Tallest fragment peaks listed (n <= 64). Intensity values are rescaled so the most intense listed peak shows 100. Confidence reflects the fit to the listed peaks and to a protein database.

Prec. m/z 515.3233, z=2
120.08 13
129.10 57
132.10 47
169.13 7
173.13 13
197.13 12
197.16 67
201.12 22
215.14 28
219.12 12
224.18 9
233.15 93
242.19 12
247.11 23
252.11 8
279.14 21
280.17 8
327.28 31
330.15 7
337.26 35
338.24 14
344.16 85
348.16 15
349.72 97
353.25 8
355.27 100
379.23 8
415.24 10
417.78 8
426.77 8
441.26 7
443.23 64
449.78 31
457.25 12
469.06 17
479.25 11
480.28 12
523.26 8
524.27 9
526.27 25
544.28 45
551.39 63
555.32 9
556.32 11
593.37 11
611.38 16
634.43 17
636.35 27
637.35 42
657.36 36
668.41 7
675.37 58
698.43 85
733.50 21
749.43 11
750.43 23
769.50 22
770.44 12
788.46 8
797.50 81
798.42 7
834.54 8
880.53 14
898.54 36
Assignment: KILPVM[+15.9949]VTL
Confidence in the match: 0.99
Molecular formula: C48H88N10O12S
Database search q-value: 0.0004
Protein's organism: Homo sapiens
Neutral mass: 1028.632 Da
Order not shown by the fragments: K1-I2, P4-V5
Marked peaks:
y1 132.10
int PV-CO 169.13
int VT-CO 173.13
int PV 197.13
int VT 201.12
y2-H2O 215.14
int VM[+15.9949]-CO 219.12
b2-H2O 224.18
y2 233.15
b2 242.19
int VM[+15.9949] 247.11
a3 327.28
int M[+15.9949]VT-H2O 330.15
b3-H2O 337.26
b3-NH3 338.24
int PVM[+15.9949] 344.16
int M[+15.9949]VT 348.16
b6++ 349.72
b3 355.27
b8-NH3++ 441.26
int PVM[+15.9949]V 443.23
b8++ 449.78
int LPVM[+15.9949] 457.25
y4 479.25
int PVM[+15.9949]VT 544.28
b5 551.39
y6-CH4SO 611.38
b6-CH4SO 634.43
y6-H2O 657.36
y6 675.37
b6 698.43
b7-CH4SO 733.50
a7 769.50
y7 788.46
b7 797.50
b8-CH4SO 834.54
b8-H2O 880.53
b8 898.54

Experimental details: Derived from Homo sapiens. Sample conditions: extract: HLA-I bound peptides (immunoprecipitation). No protease digestion was performed before the peptides were measured. Instrument = Orbitrap Fusion Lumos; fragmentation = HCD.